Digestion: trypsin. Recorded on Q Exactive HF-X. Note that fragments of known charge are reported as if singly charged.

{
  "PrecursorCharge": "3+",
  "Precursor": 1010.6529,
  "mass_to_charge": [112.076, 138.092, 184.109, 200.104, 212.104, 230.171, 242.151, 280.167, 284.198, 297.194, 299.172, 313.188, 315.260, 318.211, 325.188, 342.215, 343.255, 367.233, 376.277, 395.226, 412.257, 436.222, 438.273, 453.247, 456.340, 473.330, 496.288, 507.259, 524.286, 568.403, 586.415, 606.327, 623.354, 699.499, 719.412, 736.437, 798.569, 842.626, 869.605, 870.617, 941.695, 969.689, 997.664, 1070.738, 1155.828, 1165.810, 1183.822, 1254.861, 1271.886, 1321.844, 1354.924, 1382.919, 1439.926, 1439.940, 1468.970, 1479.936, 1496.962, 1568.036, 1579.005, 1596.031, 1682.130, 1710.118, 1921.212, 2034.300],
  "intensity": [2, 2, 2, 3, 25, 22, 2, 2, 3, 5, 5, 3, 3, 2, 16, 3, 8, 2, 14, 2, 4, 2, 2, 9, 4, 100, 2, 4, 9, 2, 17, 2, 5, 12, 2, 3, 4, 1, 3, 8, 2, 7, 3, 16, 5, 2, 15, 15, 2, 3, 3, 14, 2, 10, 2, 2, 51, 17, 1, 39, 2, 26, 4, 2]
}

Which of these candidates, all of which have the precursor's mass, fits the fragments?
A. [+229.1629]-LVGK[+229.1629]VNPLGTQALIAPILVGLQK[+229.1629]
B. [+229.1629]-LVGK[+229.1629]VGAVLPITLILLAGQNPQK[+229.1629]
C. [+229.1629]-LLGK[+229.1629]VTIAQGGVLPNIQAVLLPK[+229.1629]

Answer C: [+229.1629]-LLGK[+229.1629]VTIAQGGVLPNIQAVLLPK[+229.1629]. The matched b and y ions number 2 for A, 2 for B and 19 for C.

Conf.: 99%
Peaks accounted for: 376.277: y1, 473.330: y2, 586.415: y3, 699.499: y4, 798.569: y5, 869.605: y6, 997.664: y7, 1321.844: y10, 343.255: b1, 456.340: b2, 870.617: b4, 969.689: b5, 1070.738: b6, 1183.822: b7, 1254.861: b8, 1382.919: b9, 1439.940: b10, 1496.962: b11, 1596.031: b12, 568.403: y3-H2O, 1165.810: b7-H2O, 1479.936: b11-NH3, 1579.005: b12-NH3, 315.260: a1, 842.626: a4, 941.695: a5, 1155.828: a7, 1354.924: a9, 1468.970: a11, 1568.036: a12, 184.109: int PN-CO, 200.104: int AQ, 212.104: int PN, 242.151: int IQ, 284.198: int AVL, 299.172: int QAV, 313.188: int IAQ, 325.188: int LPN, 367.233: int GVLP, 412.257: int IQAV, 438.273: int LPNI, 453.247: int PNIQ, 524.286: int PNIQA, 623.354: int PNIQAV, 230.171: cleaved tag